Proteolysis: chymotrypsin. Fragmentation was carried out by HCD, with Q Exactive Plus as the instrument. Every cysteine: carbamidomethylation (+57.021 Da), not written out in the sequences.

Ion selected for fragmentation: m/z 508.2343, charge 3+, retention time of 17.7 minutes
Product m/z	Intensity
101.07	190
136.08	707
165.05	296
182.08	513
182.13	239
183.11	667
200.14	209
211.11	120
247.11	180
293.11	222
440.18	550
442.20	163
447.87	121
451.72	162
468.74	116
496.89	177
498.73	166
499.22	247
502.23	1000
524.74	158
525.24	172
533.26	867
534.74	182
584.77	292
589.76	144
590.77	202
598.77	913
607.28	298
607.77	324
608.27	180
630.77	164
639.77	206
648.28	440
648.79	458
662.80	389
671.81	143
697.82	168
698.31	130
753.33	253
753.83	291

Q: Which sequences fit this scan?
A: QVDDERRNAEQY
Chance of being right: 99%

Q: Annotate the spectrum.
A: a1 (101.07), imm(Y) (136.08), y1 (182.08), a2 (200.14), b2-NH3 (211.11), y2-NH3 (293.11), b4-H2O (440.18), y7 2+ (468.74), b8-NH3 2+ (498.73), p-H2O 3+ (502.23), y8-NH3 2+ (524.74), y8 2+ (533.26), y9 2+ (590.77), b10-NH3 2+ (598.77), b10 2+ (607.28), y10-NH3 2+ (639.77), y10 2+ (648.28), y10 2+ iso1 (648.79), b11-NH3 2+ (662.80), y11 2+ (697.82)

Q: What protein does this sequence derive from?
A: Myosin-9 (MYH9, P35579), residues 1850 to 1861.